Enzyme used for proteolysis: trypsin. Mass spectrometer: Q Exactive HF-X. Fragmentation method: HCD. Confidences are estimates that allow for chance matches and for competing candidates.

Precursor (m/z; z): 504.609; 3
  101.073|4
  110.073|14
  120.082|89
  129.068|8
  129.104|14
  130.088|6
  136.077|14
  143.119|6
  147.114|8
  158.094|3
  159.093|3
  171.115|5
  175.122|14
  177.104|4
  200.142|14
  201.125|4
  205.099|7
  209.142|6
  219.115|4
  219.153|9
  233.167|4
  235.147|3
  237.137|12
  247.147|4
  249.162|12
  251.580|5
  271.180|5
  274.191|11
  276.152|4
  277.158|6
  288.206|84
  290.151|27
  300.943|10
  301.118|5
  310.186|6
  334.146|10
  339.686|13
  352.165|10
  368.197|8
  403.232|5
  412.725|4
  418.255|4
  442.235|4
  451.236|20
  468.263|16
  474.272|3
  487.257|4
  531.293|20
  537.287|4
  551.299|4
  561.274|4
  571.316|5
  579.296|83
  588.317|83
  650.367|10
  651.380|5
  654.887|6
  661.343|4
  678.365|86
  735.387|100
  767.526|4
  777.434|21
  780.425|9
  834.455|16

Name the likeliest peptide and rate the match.
HVDVQVVFGGADIR, 99%

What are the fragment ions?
[(175.122, "y1"), (288.206, "y2"), (403.232, "y3"), (474.272, "y4"), (531.293, "y5"), (588.317, "y6"), (735.387, "y7"), (368.197, "y7²⁺"), (834.455, "y8"), (237.137, "b2"), (352.165, "b3"), (451.236, "b4"), (579.296, "b5"), (290.151, "b5²⁺"), (678.365, "b6"), (339.686, "b6²⁺"), (777.434, "b7"), (158.094, "y1-NH3"), (271.180, "y2-NH3"), (661.343, "b6-NH3"), (209.142, "a2"), (551.299, "a5"), (650.367, "a6"), (129.068, "internal GA"), (177.104, "internal FG-CO"), (205.099, "internal FG"), (219.153, "internal VF-CO"), (247.147, "internal VF"), (301.118, "internal GGAD"), (442.235, "internal VDVQ"), (101.073, "Q immonium"), (110.073, "H immonium"), (120.082, "F immonium")]